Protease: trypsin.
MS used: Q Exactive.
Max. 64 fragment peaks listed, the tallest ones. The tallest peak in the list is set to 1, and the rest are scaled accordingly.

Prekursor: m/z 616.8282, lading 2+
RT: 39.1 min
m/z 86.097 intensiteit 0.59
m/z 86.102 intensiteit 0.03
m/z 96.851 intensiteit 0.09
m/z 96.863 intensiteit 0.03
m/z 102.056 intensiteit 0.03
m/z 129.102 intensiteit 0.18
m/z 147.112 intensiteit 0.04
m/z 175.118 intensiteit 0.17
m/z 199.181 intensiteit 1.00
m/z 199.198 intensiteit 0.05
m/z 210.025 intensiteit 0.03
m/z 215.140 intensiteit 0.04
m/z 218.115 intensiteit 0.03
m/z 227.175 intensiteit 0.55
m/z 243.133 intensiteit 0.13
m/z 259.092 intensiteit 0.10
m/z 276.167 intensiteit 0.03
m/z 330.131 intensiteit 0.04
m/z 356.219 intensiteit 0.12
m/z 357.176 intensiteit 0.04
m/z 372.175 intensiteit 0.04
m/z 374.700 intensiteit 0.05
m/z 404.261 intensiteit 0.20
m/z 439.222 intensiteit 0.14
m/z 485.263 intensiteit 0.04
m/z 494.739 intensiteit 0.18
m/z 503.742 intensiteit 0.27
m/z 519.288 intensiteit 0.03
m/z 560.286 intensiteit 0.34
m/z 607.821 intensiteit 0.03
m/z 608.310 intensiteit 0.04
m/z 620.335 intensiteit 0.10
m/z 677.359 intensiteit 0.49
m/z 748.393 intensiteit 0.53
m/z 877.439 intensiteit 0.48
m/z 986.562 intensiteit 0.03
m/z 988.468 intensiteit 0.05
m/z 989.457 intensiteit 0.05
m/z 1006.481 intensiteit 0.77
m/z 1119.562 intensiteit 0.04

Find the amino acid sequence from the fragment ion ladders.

At charge 2+, a precursor m/z of 616.8282 gives a neutral mass of 1231.642 Da.

y ions, from the C-terminus, starting at water plus a proton (19.018):
y1 175.118: +156.100 = R
y2 276.167: +101.049 = T
y3 404.261: +128.094 = K
y4 519.288: +115.027 = D
y5 620.335: +101.047 = T
y6 677.359: +57.024 = G
y7 748.393: +71.034 = A
y8 877.439: +129.046 = E
y9 1006.481: +129.042 = E
y10 1119.562: +113.081 = L/I
From the last y ion up to MH+: 113.09 = L/I

b series (read from the N-terminus; start 1.007, a proton):
b2 227.175: +226.168 = perhaps L/I + L/I
b3 356.219: +129.044 = E
b4 485.263: +129.044 = E

For the matched peptide, LLEEAGTDKTR, the calculated mass is 1231.641 Da. These steps cannot tell L from I.

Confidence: very high, 99%
Ions assigned: 175.12 [y1] | 276.17 [y2] | 404.26 [y3] | 519.29 [y4] | 620.34 [y5] | 677.36 [y6] | 748.39 [y7] | 374.70 [y7++] | 877.44 [y8] | 439.22 [y8++] | 1006.48 [y9] | 503.74 [y9++] | 1119.56 [y10] | 560.29 [y10++] | 227.18 [b2] | 356.22 [b3] | 485.26 [b4] | 988.47 [y9-H2O] | 989.46 [y9-NH3] | 494.74 [y9-H2O++] | 199.18 [a2] | 607.82 [prec-H2O++] | 608.31 [prec-NH3++] | 215.14 [int. LE-CO] | 243.13 [int. LE] | 259.09 [int. EE] | 330.13 [int. EEA] | 372.18 [int. LEE] | 86.10 [imm(L/I)] | 102.06 [imm(E)]